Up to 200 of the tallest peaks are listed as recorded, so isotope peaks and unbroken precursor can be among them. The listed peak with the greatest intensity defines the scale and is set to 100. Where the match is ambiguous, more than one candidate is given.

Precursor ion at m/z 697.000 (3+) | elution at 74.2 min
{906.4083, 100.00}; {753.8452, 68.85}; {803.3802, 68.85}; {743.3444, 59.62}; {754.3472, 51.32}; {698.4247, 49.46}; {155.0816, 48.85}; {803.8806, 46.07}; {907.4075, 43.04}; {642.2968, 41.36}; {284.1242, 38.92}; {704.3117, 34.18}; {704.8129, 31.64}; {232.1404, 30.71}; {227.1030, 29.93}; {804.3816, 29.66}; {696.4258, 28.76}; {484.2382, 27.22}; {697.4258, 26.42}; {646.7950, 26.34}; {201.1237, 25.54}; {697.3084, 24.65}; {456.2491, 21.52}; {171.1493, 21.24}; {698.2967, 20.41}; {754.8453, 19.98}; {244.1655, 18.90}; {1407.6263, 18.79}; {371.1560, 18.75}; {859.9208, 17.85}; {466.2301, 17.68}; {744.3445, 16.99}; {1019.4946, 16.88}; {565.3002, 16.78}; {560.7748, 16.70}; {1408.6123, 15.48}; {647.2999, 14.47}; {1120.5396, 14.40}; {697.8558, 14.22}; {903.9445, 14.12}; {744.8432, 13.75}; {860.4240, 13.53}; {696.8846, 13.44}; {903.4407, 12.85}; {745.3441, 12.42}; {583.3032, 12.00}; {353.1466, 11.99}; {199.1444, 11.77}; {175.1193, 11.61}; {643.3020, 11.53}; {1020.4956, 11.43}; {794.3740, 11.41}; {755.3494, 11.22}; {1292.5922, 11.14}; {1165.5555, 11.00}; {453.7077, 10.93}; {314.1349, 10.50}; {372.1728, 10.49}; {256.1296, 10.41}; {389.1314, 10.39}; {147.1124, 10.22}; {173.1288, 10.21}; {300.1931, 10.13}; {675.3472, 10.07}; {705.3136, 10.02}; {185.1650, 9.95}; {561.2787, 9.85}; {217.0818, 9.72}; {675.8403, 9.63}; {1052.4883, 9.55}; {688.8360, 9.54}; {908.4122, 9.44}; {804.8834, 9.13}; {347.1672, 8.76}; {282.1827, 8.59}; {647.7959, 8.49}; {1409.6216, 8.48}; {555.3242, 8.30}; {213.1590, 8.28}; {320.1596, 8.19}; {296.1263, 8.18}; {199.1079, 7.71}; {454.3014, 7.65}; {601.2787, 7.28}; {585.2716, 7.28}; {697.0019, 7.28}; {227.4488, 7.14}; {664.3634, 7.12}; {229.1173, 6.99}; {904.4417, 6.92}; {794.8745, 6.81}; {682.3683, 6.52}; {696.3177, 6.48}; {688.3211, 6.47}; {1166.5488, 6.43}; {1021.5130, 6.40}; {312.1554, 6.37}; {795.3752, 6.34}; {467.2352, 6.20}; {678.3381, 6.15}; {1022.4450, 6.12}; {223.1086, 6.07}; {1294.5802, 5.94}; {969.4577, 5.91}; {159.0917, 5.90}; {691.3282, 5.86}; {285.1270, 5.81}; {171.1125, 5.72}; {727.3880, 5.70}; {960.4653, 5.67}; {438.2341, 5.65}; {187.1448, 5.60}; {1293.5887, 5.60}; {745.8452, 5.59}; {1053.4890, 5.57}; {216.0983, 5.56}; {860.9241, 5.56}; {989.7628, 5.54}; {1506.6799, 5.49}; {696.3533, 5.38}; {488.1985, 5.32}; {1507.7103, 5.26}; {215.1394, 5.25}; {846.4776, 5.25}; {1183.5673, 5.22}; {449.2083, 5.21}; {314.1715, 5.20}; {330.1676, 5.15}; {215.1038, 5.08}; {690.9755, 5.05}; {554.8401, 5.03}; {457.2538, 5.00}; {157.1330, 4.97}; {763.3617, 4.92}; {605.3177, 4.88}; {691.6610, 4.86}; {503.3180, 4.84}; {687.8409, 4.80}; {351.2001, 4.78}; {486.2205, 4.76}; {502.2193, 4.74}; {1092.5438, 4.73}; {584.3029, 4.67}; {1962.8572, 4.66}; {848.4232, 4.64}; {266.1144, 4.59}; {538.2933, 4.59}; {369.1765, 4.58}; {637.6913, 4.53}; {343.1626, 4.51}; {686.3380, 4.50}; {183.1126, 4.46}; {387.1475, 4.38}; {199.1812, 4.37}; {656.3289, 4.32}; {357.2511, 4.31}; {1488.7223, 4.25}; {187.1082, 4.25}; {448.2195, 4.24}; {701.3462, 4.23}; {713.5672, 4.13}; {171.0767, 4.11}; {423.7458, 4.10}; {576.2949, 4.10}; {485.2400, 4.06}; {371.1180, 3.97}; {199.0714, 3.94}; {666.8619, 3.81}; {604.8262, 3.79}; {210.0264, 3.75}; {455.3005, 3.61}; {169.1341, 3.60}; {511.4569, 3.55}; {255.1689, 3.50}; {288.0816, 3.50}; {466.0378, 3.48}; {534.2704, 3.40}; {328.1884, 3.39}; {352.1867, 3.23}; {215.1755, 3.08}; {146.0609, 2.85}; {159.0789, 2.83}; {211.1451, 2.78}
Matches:
* GPESLVVDGDTIYTGTHDGR | 99%
Modified residues: none; Formula: C88H137N25O34; Monoisotopic mass: 2087.9760 Da; Intensity explained: 71%; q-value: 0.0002; Protein: Adipocyte plasma membrane-associated protein (WBGene00097708, A0A2A6BZB6)
Peak identities: 155.0816 is b2, 171.1493 is int. VV-CO, 173.1288 is int. SL-CO, 175.1193 is y1, 183.1126 is int. SL-H2O, 185.1650 is int. LV-CO, 187.1082 is int. VD-CO, 187.1448 is int. TI-CO, 199.0714 is int. ES-H2O, 199.1079 is int. PE-CO, 199.1444 is int. VV, 201.1237 is int. SL, 213.1590 is int. LV, 215.1038 is int. VD, 215.1394 is int. TI, 217.0818 is int. ES, 227.1030 is int. PE, 232.1404 is y2, 256.1296 is a3, 266.1144 is b3-H2O, 282.1827 is int. SLV-H2O, 284.1242 is b3, 285.1270 is b3+i, 288.0816 is int. DGD, 296.1263 is int. PES-H2O, 300.1931 is int. SLV, 312.1554 is int. ESL-H2O, 314.1349 is int. PES, 314.1715 is int. VVD, 330.1676 is int. ESL, 343.1626 is a4, 347.1672 is y3, 353.1466 is b4-H2O, 371.1560 is b4, 372.1728 is y7²⁺, 389.1314 is int. DGDT, 453.7077 is y8²⁺, 456.2491 is a5, 457.2538 is a5+i, 466.2301 is b5-H2O, 467.2352 is b5-H2O+i, 484.2382 is b5, 485.2400 is b5+i, 560.7748 is y10²⁺, 561.2787 is y10²⁺+i, 565.3002 is b6-H2O, 583.3032 is b6, 584.3029 is b6+i, 585.2716 is y5, 642.2968 is y6, 643.3020 is y6+i, 646.7950 is y12²⁺, 647.2999 is y12²⁺+i, 647.7959 is y12²⁺+2i, 664.3634 is b7-H2O, 691.3282 is p-NH3³⁺, 691.6610 is p-NH3³⁺+i, 697.0019 is p³⁺, 704.3117 is y13²⁺, 704.8129 is y13²⁺+i, 705.3136 is y13²⁺+2i, 743.3444 is y7, 744.3445 is y7+i, 745.3441 is y7+2i, 753.8452 is y14²⁺, 754.3472 is y14²⁺+i, 754.8453 is y14²⁺+2i, 755.3494 is y14²⁺+3i, 794.3740 is y15-H2O²⁺, 794.8745 is y15-H2O²⁺+i, 795.3752 is y15-H2O²⁺+2i, 803.3802 is y15²⁺, 803.8806 is y15²⁺+i, 804.3816 is y15²⁺+2i, 804.8834 is y15²⁺+3i, 859.9208 is y16²⁺, 860.4240 is y16²⁺+i, 860.9241 is y16²⁺+2i, 903.4407 is y17²⁺, 903.9445 is y17²⁺+i, 904.4417 is y17²⁺+2i, 906.4083 is y8, 907.4075 is y8+i, 908.4122 is y8+2i, 969.4577 is b10, 1019.4946 is y9, 1020.4956 is y9+i, 1052.4883 is b11-H2O, 1053.4890 is b11-H2O+i, 1120.5396 is y10, 1292.5922 is y12, 1293.5887 is y12+i, 1407.6263 is y13, 1506.6799 is y14

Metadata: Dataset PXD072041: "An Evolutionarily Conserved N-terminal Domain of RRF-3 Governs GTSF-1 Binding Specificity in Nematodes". The study covers Caenorhabditis briggsae and Pristionchus pacificus. The study tests whether the nematode GTSF-1 binds the RNA-dependent RNA polymerase RRF-3, rather than PIWI, across nematode species, and maps the binding domain. Immunoprecipitation with mass spectrometry of GTSF-1 from gravid adult lysates of C. briggsae and P. pacificus was compared with rabbit IgG control pull-downs or gtsf-1 deletion animals, with 4 biological replicates. The protease here was trypsin. The instrument was Q Exactive Plus, and the fragmentation method was HCD.